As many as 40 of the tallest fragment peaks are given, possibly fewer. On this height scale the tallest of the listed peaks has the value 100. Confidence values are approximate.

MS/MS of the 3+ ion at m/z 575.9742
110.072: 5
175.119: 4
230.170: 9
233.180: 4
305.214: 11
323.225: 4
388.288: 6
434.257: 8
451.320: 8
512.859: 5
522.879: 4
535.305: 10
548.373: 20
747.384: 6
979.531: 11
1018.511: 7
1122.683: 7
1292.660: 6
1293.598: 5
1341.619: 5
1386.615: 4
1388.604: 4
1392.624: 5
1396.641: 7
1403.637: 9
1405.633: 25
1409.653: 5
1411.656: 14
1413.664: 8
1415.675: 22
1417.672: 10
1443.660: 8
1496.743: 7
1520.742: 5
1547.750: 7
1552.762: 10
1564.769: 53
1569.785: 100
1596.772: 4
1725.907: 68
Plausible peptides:
  (tmtpro)-ETPDRDC(cam)PK(tmtpro) (good)
Modifications: a TMTpro tag on the N-terminus, carbamidomethylation on C7 and a TMTpro tag on K9
Chemical formula: C60[13C]14H122N16[15N]4O24S
Calculated mass: 1724.9013 Da
Explained intensity: 30%
Taxon: Python bivittatus
Precursor neutral mass: 1724.901 Da
Order not shown by the fragments: P3-D4, R5-D6
Identified fragments: tag ion = 305.214, b1 = 434.257, y1 = 451.320, b2 = 535.305, y2 = 548.373, b4 = 747.384, y5 = 979.531, b6 = 1018.511, y8 = 1292.660, prec = 1725.907

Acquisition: The material is from Python bivittatus. Recorded for this sample: material: heart ventricle tissue; mixed: pooled feeding timepoints (TMT multiplex). Digestion was done with trypsin. For these measurements the instrument was Q Exactive HF-X. Peaks come from MaxQuant's processed lists, in which most multiply charged fragments are given as 1+.